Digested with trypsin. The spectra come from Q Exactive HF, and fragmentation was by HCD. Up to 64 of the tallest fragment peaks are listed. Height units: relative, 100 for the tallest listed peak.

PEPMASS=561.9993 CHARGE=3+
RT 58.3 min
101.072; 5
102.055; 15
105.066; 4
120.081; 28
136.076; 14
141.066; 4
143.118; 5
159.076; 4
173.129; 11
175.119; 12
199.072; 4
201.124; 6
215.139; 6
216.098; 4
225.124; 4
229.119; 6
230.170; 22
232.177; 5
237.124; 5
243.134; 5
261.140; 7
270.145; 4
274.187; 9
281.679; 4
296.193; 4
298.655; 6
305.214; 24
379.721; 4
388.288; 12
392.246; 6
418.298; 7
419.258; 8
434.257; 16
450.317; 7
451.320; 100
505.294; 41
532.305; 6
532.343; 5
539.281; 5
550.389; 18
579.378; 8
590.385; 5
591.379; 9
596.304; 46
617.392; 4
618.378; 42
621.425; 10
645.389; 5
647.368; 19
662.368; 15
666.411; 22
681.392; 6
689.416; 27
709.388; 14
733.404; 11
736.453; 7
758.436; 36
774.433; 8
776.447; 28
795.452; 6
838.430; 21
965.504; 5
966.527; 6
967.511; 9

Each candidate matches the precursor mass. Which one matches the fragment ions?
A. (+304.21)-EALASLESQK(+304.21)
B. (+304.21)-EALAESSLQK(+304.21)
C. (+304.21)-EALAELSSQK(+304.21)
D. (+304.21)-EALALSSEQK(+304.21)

Select A ((+304.21)-EALASLESQK(+304.21)). Matching the b and y ions to the spectrum gives 9 for A, 6 for B, 7 for C and 7 for D.

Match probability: 0.99
Explained peaks: 101.072 (imm. Q), 102.055 (imm. E), 141.066 (int(AS-18)), 159.076 (int(AS)), 173.129 (int(SL-28)), 201.124 (int(SL)), 215.139 (int(LE-28)), 216.098 (int(SQ)), 225.124 (int(LE-18)), 243.134 (int(LE)), 281.679 (y2-17^2), 305.214 (intact tag), 434.257 (b1), 451.320 (y1), 505.294 (b2), 579.378 (y2), 590.385 (a3), 618.378 (b3), 666.411 (y3), 689.416 (b4), 758.436 (b5-18), 776.447 (b5), 795.452 (y4)